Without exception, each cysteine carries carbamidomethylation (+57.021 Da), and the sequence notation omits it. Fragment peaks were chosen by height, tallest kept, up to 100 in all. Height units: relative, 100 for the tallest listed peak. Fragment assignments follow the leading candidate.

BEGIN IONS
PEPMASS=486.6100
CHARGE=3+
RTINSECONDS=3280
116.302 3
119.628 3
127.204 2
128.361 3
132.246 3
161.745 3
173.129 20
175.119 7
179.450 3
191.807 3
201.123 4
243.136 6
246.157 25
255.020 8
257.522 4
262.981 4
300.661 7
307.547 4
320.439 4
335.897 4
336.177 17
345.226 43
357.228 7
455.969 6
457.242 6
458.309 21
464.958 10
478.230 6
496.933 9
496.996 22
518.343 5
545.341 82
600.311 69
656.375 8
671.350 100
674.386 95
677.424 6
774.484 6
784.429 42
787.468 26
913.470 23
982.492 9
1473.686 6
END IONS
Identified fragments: 175.119 (y1 +R) | 246.157 (y2 +A) | 345.226 (y3 +V) | 458.309 (y4 +L) | 545.341 (y5 +S) | 674.386 (y6 +E) | 787.468 (y7 +L) | 357.228 (b3 +RTV) | 600.311 (b5 +QD) | 300.661 (b5^2) | 671.350 (b6 +A) | 336.177 (b6^2) | 784.429 (b7 +L) | 913.470 (b8 +E) | 457.242 (b8^2) | 656.375 (y6-H2O) | 982.492 (b9-H2O) | 173.129 (int TV-CO) | 201.123 (int TV) | 243.136 (int LE)
Top candidate: RTVQDALESLVAR (confidence 0.99)
Mods: none
Bond coverage: 9 of 12
Protein's organism: Homo sapiens

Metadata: Species sampled: Homo sapiens. The fragmentation method was HCD.